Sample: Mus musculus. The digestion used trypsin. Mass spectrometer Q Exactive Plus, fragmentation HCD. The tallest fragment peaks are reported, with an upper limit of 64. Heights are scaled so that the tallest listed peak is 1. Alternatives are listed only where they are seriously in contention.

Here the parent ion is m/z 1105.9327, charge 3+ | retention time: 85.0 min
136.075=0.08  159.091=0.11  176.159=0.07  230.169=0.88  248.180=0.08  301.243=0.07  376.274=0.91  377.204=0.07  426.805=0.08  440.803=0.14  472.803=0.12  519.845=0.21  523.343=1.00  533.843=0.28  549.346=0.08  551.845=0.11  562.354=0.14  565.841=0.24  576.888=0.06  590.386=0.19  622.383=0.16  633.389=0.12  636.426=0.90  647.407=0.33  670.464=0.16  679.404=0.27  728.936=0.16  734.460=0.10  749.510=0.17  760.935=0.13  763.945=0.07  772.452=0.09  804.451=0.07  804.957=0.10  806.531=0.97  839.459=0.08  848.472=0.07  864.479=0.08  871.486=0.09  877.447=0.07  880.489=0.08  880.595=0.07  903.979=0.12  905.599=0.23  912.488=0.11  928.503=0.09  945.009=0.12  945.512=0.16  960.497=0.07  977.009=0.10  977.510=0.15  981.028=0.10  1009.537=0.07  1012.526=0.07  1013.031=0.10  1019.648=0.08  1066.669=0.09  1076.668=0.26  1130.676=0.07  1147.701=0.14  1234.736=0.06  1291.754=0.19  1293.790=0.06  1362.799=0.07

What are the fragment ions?
376.27,y1 +K[TMT6plex]
523.34,y2 +F
636.43,y3 +I
749.51,y4 +I
806.53,y5 +G
905.60,y6 +V
1019.65,y7 +N
1076.67,y8 +G
1147.70,y9 +A
1234.74,y10 +S
1291.75,y11 +G
1362.80,y12 +A
804.96,b9^2+
848.47,b10^2+ +S
977.51,b12^2+ +EE
1013.03,b13^2+ +A
1130.68,y9-NH3
565.84,y9-NH3^2+
839.46,b10-H2O^2+
903.98,b11-H2O^2+
136.08,imm(Y)
159.09,imm(W)
230.17,whole tag

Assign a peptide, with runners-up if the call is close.
[TMT6plex]-MK[TMT6plex]PLWIMYSSEEAGSAGNVGIIFK[TMT6plex] [very strong, 99%]

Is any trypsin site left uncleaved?
None present.

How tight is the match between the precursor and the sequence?
Using the theoretical m/z of 1105.9411, one obtains an error of -7.6 ppm.